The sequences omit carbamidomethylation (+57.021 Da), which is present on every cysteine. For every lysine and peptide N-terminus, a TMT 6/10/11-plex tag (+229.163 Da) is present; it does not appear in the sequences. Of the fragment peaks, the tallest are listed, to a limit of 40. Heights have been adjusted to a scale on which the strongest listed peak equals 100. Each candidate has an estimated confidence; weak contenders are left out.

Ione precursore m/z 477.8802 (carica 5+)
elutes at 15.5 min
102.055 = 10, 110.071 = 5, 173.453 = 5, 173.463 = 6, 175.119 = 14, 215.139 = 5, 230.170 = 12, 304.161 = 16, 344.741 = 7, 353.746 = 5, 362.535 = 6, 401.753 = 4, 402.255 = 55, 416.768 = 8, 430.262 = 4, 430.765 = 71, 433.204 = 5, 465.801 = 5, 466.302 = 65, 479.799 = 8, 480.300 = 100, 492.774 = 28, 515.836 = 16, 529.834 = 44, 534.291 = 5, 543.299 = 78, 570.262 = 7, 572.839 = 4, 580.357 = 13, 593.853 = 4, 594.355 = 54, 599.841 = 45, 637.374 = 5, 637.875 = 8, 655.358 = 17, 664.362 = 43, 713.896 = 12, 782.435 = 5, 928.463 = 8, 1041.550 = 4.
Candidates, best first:
1. TKDGVVEITGKHEER: 0.99
Theoretical neutral mass: 2384.3632 Da | Precursor error: +0.6 ppm | Intensity explained: 78% | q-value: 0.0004 | Protein's organism: Homo sapiens | Precursor neutral mass: 2384.365 Da | Residues the ladder does not order: T1-K2, G10-K11
Matched peaks:
* 175.12 = y1
* 304.16 = y2
* 433.20 = y3
* 570.26 = y4
* 492.77 = y6^2
* 543.30 = y7^2
* 362.54 = y7^3
* 599.84 = y8^2
* 664.36 = y9^2
* 713.90 = y10^2
* 344.74 = b2^2
* 402.26 = b3^2
* 430.77 = b4^2
* 480.30 = b5^2
* 529.83 = b6^2
* 594.36 = b7^2
* 534.29 = y7-H2O^2
* 655.36 = y9-H2O^2
* 215.14 = IT internal
* 102.06 = Imm-E
* 110.07 = Imm-H
* 230.17 = intact tag

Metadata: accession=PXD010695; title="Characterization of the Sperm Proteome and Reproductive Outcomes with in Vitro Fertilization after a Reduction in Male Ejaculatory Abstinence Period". The sample comes from Homo sapiens. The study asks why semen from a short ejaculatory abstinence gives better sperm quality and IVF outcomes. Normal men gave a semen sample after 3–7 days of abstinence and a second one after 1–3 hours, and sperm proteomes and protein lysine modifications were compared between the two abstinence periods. Sample conditions: material: sperm from semen; clinical group: normal. Enzyme used for proteolysis: trypsin. Instrument and fragmentation method: Orbitrap Fusion, HCD.